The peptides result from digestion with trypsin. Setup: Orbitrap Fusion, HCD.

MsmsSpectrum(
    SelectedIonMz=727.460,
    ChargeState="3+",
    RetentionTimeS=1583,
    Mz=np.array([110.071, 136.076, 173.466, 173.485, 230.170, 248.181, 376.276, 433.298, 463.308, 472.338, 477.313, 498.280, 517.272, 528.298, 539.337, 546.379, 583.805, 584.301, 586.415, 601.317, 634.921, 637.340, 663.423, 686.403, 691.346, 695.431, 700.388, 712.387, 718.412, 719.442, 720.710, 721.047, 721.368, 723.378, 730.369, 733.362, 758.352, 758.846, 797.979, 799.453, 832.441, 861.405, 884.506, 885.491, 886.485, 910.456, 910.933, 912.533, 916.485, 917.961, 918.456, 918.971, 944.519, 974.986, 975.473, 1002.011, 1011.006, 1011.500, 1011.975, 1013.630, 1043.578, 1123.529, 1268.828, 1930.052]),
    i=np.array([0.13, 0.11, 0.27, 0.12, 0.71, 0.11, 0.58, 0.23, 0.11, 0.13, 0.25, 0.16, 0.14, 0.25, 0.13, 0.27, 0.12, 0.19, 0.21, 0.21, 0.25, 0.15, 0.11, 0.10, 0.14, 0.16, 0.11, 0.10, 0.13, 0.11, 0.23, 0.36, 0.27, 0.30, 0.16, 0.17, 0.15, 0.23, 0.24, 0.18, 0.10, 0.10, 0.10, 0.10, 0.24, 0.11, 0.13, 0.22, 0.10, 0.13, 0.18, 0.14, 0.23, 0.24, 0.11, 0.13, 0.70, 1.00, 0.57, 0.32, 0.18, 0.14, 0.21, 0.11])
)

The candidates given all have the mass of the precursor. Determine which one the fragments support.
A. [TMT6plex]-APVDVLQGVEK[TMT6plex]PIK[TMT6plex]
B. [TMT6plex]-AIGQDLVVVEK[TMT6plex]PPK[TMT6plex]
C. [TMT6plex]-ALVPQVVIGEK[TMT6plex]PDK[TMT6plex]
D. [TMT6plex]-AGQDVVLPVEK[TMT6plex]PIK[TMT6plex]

D = [TMT6plex]-AGQDVVLPVEK[TMT6plex]PIK[TMT6plex]. Compare the matched b and y ions: 4 for A, 1 for B, 1 for C and 10 for D.

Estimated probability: 0.99
Peaks accounted for: [(376.28, "y(1)"), (586.42, "y(3)"), (472.34, "y(4)++"), (1268.83, "y(7)"), (634.92, "y(7)++"), (601.32, "b(4)"), (700.39, "b(5)"), (799.45, "b(6)"), (912.53, "b(7)"), (797.98, "b(11)++"), (230.17, "intact tag")]